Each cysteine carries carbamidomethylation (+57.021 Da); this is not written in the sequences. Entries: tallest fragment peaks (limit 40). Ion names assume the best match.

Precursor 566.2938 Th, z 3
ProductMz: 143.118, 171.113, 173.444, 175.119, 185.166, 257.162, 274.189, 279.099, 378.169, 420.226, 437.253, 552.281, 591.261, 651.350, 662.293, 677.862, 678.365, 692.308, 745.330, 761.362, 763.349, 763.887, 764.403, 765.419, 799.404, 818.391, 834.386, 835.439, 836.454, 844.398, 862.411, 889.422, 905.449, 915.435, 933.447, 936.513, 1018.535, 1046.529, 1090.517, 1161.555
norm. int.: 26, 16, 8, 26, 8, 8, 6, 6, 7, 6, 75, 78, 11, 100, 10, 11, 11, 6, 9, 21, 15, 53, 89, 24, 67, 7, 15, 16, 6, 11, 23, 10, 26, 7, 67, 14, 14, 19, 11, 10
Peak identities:
mz,ion
175.119,y1 +R
274.189,y2 +V
437.253,y3 +Y
552.281,y4 +D
651.350,y5 +V
936.513,y8 +TAI
677.862,y11^2 +RFD
763.887,y13^2 +GD
799.404,y14^2 +A
171.113,b2 +VA
761.362,b7
862.411,b8 +T
933.447,b9 +A
1046.529,b10 +I
257.162,y2-NH3
420.226,y3-NH3
844.398,b8-H2O
915.435,b9-H2O
143.118,a2
905.449,a9
1018.535,a10
279.099,internal DY
378.169,internal VDY
678.365,y11^2 isotope
Putative peptide: VAGDRFDTAIVDYVR
Reliability: confident
PTMs: none
Monoisotopic mass: 1695.8580 Da
Precursor error: +0.9 ppm
Cleavages seen: 11 of 14
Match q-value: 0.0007
Organism: Fusobacterium nucleatum
Order taken from the database: G3-D4, R5-D7

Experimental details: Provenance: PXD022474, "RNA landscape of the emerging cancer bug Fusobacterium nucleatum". The sample material stems from Fusobacterium nucleatum subsp. nucleatum ATCC 23726. Recorded for this sample: strain: ATCC 23726. Protein cleavage by trypsin. Setup: Orbitrap Fusion, HCD.